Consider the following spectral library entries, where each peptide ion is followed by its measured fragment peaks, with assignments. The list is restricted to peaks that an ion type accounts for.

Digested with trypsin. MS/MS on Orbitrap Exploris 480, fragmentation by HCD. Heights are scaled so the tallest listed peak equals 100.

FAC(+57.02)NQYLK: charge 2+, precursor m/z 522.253
101.071 20 Q immonium
120.081 81 F immonium
129.102 100 y1-H2O
130.086 15 y1-NH3
133.043 8 C(cam) immonium
136.076 17 Y immonium
147.113 33 y1
191.118 26 a2
219.112 9 b2
260.196 7 y2
665.359 8 y5
825.390 28 y6
896.429 22 y7
Assignment confidence: secure

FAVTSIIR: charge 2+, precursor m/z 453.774
120.081 100 F immonium
143.118 4 internal AV-CO
158.092 3 y1-NH3
171.112 4 internal AV
175.119 24 y1
191.118 48 a2
199.180 7 internal II-CO
219.112 51 b2
227.176 3 internal II
318.183 4 b3
401.285 4 y3
488.319 21 y4
589.366 64 y5
670.421 3 y6-H2O
688.435 70 y6
759.472 29 y7
Assignment confidence: secure

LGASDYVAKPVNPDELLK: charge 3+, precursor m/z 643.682
129.102 97 y1-H2O
130.086 19 y1-NH3
136.076 30 Y immonium
143.118 24 a2
147.113 49 y1
171.112 93 b2
187.144 34 y3^2+
242.150 22 b3
260.196 18 y2
714.402 27 y6
828.441 27 y7
844.445 24 y15^2+
844.949 41 y15^2+ M+1
879.972 17 y16^2+
880.466 31 y16^2+ M+1
908.479 53 y17^2+
908.978 97 y17^2+ M+1
1024.566 100 y9
1223.701 18 y11
Assignment confidence: secure

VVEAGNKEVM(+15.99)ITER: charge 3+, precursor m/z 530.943
102.055 12 E immonium
171.149 100 a2
175.119 35 y1
199.144 41 b2
287.134 7 y2-NH3
405.209 10 y3
518.296 8 y4
596.803 14 y10^2+
600.321 9 y11-CH4SO^2+
632.320 27 y11^2+
635.329 7 b12-H2O^2+
664.842 23 y12-CH4SO^2+
687.836 24 y12-H2O^2+
688.334 24 y12-NH3^2+
696.842 51 y12^2+
700.397 8 y6-CH4SO
714.381 7 y13-CH4SO^2+
746.376 12 y13^2+
764.393 14 y6
829.442 11 y7-CH4SO
893.437 19 y7
Assignment confidence: secure